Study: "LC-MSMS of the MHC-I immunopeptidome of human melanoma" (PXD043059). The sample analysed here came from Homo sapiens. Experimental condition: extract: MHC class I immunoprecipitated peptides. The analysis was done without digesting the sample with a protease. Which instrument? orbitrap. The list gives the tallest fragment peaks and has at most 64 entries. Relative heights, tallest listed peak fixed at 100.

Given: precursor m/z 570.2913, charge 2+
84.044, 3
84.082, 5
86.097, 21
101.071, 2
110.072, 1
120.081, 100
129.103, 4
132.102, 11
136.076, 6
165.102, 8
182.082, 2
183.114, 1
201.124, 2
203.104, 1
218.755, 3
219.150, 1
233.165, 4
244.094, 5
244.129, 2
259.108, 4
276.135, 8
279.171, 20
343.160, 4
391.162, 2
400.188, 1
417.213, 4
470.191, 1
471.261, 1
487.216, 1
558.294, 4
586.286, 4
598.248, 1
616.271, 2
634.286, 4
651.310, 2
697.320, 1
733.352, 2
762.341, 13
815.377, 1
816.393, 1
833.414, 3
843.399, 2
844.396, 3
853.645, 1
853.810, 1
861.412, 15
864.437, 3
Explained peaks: 132.102 = y1 +I | 279.171 = y2 +F | 276.135 = b2 +FQ | 391.162 = b3 +D | 634.286 = b5 +KD | 762.341 = b6 +Q | 861.412 = b7 +V | 259.108 = b2-NH3 | 616.271 = b5-H2O | 843.399 = b7-H2O | 833.414 = a7 | 244.094 = internal QD | 244.129 = internal DK | 343.160 = internal DQV | 487.216 = internal QDKD | 84.044 = imm Q-NH3 | 84.082 = imm K-NH3 | 86.097 = imm L/I | 101.071 = imm Q | 120.081 = imm F
Call: FQDKDQVFI
Chance of being right: 99%
Next best: nothing close
Mods: none | Formula: C53H78N12O16 | Mass error: +1.9 ppm | Explained intensity: 77% | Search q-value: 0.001 | Protein's organism: Homo sapiens | Order not fixed by the main ion series: F1-Q2, K4-D5